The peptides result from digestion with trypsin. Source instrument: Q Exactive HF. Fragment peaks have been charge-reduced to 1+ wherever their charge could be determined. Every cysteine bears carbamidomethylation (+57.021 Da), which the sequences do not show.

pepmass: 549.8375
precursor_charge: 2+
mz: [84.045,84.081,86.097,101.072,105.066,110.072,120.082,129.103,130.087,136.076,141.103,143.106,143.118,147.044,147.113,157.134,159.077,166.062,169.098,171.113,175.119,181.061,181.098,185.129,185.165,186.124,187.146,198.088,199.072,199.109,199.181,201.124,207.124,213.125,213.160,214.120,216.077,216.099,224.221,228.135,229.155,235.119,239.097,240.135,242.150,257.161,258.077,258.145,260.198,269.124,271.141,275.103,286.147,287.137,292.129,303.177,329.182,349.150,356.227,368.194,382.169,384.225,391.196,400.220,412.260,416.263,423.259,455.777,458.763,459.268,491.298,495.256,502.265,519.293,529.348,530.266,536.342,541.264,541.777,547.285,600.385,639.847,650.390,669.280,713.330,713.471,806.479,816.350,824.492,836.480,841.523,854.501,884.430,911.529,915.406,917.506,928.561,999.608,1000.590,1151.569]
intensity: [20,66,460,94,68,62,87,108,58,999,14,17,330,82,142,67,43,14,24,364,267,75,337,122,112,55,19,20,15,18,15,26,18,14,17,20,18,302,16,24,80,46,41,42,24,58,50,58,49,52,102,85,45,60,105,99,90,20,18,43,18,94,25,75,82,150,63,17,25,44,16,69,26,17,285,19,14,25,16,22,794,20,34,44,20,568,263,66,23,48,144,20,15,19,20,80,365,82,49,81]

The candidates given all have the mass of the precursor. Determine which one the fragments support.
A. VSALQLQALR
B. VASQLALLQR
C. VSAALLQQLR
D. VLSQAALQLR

Final answer: B, VASQLALLQR.

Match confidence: 99%
Peak identities:
  175.119 y1
  303.177 y2
  416.263 y3
  529.348 y4
  600.385 y5
  713.471 y6
  841.523 y7
  928.561 y8
  171.113 b2
  258.145 b3
  911.529 y8-NH3
  455.777 y8-H2O²⁺
  491.298 y9-H2O²⁺
  240.135 b3-H2O
  368.194 b4-H2O
  143.118 a2
  157.134 internal LA-CO
  159.077 internal AS
  185.129 internal LA
  198.088 internal SQ-H2O
  216.099 internal SQ
  242.150 internal QL
  269.124 internal ASQ-H2O
  287.137 internal ASQ
  329.182 internal SQL
  400.220 internal ASQL
  84.045 Imm-Q-NH3
  86.097 Imm-L/I
  101.072 Imm-Q